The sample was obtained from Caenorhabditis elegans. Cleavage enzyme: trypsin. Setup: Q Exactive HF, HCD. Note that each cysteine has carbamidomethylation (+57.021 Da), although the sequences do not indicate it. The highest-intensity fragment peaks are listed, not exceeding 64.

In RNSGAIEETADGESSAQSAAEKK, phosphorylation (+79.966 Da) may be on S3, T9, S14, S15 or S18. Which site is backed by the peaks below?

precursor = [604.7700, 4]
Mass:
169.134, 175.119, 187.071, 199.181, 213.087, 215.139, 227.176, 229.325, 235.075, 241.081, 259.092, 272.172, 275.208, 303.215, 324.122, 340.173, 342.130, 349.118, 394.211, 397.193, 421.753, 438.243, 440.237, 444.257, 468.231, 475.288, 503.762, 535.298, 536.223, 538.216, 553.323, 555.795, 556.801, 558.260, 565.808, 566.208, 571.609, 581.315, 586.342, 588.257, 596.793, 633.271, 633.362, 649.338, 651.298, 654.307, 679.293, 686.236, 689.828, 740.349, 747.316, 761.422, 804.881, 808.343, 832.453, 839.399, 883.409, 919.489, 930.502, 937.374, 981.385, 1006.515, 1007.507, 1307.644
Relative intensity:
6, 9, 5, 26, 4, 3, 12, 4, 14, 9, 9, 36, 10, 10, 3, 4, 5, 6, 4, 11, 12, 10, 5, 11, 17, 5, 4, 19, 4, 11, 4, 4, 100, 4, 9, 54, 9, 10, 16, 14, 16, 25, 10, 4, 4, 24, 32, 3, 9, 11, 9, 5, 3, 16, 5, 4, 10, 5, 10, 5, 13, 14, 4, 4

Position of the modification: S3. Written out: RNS[Phospho]GAIEETADGESSAQSAAEKK. Placement on S3 fits b5 at 566.208, b6 at 679.293 and b7 at 808.343; placement on T9 does not. There is a fit between b5 at 566.208, y13^2+ at 654.307 and b6 at 679.293 and S3, and none between b5 at 566.208, y13^2+ at 654.307 and b6 at 679.293 and S14. Looking at b5 at 566.208, y13^2+ at 654.307 and b6 at 679.293, the match is with S3, not with S15.

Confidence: secure, 99%
Labelled peaks:
ion	m/z
y2	275.208
b3-98	340.173
b4-98	397.193
b5-98	468.231
y4	475.288
y10^2+	503.762
a5	538.216
b5	566.208
b6-98	581.315
y12^2+	596.793
y6	633.362
a6	651.298
y13^2+	654.307
b6	679.293
y14^2+	689.828
y15^2+	740.349
y7	761.422
y16^2+	804.881
b7	808.343
y8	832.453
b8-98	839.399
y9	919.489
b8	937.374
y10	1006.515